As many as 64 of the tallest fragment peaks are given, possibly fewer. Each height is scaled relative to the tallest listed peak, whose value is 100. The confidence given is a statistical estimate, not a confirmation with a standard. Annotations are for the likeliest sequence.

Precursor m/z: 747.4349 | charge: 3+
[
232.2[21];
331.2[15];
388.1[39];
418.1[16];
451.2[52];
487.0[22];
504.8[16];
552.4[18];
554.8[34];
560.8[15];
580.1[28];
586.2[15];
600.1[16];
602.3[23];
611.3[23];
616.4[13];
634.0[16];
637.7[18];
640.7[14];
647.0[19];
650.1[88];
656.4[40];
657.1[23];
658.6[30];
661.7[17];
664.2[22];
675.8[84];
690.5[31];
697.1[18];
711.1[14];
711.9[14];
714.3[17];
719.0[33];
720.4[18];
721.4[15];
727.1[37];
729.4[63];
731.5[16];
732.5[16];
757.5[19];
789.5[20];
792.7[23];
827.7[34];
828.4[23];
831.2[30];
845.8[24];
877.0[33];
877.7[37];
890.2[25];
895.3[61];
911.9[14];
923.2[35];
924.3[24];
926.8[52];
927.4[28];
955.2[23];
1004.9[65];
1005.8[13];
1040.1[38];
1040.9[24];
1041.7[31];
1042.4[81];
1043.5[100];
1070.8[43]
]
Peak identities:
| m/z | ion |
|---|---|
| 451.2 | y1 |
| 580.1 | y2 |
| 727.1 | y3 |
| 890.2 | y4 |
| 911.9 | y9^2+ |
| 418.1 | b1 |
| 554.8 | b4^2+ |
| 611.3 | b5^2+ |
| 675.8 | b6^2+ |
| 757.5 | b7^2+ |
| 831.2 | b8^2+ |
| 895.3 | b9^2+ |
| 602.3 | b5-H2O^2+ or y9-H2O^3+ |
Call: (tmtpro)-IK(tmtpro)EELEYFEK(tmtpro)
Assignment confidence: very likely
Modified residues: a TMTpro tag on the N-terminus, a TMTpro tag on K2 and a TMTpro tag on K10
Formula: C86[13C]21H169N15[15N]6O29
Matched intensity: 23%
Bond coverage: 7 of 9
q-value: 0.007
Observed mass: 2239.283 Da

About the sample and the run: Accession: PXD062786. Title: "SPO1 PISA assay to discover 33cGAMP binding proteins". The sample under study is from Bacillus phage SPO1. Sample conditions: material: phage-infected cell lysate; extract: soluble protein after heat treatment (PISA); multiplexed conditions: buffer control, 3′3′-cGAMP 200 µM, 3′3′-cGG 200 µM; heat gradient 48–58 °C. Proteins were proteolysed with trypsin. The peptide ions were fragmented by CID; the mass spectrometer was Orbitrap Eclipse. Expect fragment mass errors of up to 0.5 m/z.